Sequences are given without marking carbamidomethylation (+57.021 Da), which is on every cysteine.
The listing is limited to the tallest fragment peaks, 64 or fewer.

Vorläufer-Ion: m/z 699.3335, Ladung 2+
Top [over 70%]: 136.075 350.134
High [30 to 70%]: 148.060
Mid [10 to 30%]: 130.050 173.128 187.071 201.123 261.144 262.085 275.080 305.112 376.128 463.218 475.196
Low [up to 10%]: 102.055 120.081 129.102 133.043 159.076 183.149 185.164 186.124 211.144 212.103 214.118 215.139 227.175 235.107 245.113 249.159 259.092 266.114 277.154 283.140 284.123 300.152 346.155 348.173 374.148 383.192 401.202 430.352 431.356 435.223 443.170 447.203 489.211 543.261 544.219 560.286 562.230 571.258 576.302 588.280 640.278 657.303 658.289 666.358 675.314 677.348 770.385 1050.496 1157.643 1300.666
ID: DAYILTCNVSLE
Confidence: secure
Elemental formula: C60H96N14O22S
Precursor mass error: -1.4 ppm
Bond coverage: 8 of 11
From protein: T-complex protein 1 subunit zeta (CCT6A, P40227)
Residues: 227-238
Neutral mass: 1396.652 Da
Peak annotations:
  136.075 immonium Y
  350.134 b3
  148.060 y1
  173.128 internal-SL-CO
  261.144 y2
  463.218 b4
  201.123 internal-SL
  130.050 y1-H2O
  187.071 b2
  475.196 internal-TCNV
  275.080 internal-CN
  262.085 internal-TC
  376.128 internal-TCN
  374.148 internal-CNV
  159.076 a2
  102.055 immonium E
  249.159 internal-YI-CO
  576.302 b5
  435.223 a4
  214.118 internal-NV
  277.154 internal-YI
  677.348 b6
  348.173 y3
  133.043 immonium C(cam)
  489.211 internal-LTCN
  215.139 internal-LT
  235.107 internal-AY
  186.124 internal-NV-CO
  227.175 internal-IL
  1050.496 b9

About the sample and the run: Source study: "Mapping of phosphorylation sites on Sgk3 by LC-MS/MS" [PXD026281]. Species of origin: Homo sapiens. Recorded for this sample: strain: HEK 293T cells (expression host); material: purified recombinant Sgk3 protein; extract: GluC digest. For digestion, Glu-C was used. The instrument in this experiment was Q Exactive. These are deconvoluted peaks, so an ion of higher charge, the precursor included, can appear at its 1+ m/z.